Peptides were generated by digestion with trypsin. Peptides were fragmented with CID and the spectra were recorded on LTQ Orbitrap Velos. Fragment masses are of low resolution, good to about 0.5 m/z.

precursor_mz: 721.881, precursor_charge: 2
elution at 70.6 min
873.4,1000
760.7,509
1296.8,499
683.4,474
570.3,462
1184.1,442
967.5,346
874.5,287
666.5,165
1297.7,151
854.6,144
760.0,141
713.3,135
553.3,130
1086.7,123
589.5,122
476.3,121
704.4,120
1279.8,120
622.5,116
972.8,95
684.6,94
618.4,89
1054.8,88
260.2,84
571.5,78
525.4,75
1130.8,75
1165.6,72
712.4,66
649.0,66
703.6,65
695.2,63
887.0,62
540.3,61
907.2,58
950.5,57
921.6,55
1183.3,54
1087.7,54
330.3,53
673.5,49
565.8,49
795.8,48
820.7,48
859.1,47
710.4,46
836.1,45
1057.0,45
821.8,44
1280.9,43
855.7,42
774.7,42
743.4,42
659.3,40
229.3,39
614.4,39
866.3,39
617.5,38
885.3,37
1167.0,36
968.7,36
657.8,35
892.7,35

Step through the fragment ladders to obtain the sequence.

Precursor m/z 721.881, charge 2+, neutral mass 1441.747 Da.

Starting from water plus a proton (19.018), the y series reads from the C-terminus:
y2 260.2: +241.2 = possibly K/Q + L/I (order not shown)
y4 476.3: +216.1 = possibly C + L/I, or D + T, or E + S (order not shown)
y5 589.5: +113.2 = L/I
y6 703.6: +114.1 = N
y7 760.7: +57.1 = G
y8 873.4: +112.7 = L/I
y9 972.8: +99.4 = V
y10 1086.7: +113.9 = N
The gap from the last y ion to the whole peptide (MH+) is 356.1, which corresponds to a gap, left open

b ladder (N-terminus first), start = proton (1.007):
b? 570.3: +569.3 = a gap, left open
b? 683.4: +113.1 = L/I
b? 854.6: +171.2 = possibly G + N (order not shown)
b? 967.5: +112.9 = L/I
b? 1054.8: +87.3 = S
b? 1296.8: +242.0 = possibly E + L/I, or K/Q + N (order not shown)
The whole peptide (MH+ - H2O) lies 127.9 above the last b ion, matching K/Q

Joining the ladders at b 1054.8 and y 260.2: 128.8 = E
Joining the ladders at b 1296.8 and y 260.2: 113.2 = L/I

The steps fix (356.1 Da)NVLGNLSEL(K/Q), where a mass stands for residues that they leave open. L is written for L/I.

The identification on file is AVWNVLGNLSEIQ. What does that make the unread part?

Gap 356.1 -> AVW (356.185)
Whole peptide: calculated 1441.757 Da, measured 1441.747.

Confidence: very strong, 99%
What each peak is: {"y8": 873.4, "y7": 760.7, "b12": 1296.8, "b6": 683.4, "b5": 570.3, "b9": 967.5, "y8 isotope": 874.5, "b6-NH3": 666.5, "b12 isotope": 1297.7, "b8": 854.6, "p-H2O++": 713.3, "b5-NH3": 553.3, "y10": 1086.7, "y5": 589.5, "y4": 476.3, "b12-NH3": 1279.8, "y9": 972.8, "b6 isotope": 684.6, "b10": 1054.8, "y2": 260.2, "b11-H2O": 1165.6, "y6": 703.6, "b9-NH3": 950.5, "y10 isotope": 1087.7, "b12-NH3 isotope": 1280.9, "y7-NH3": 743.4, "b9 isotope": 968.7}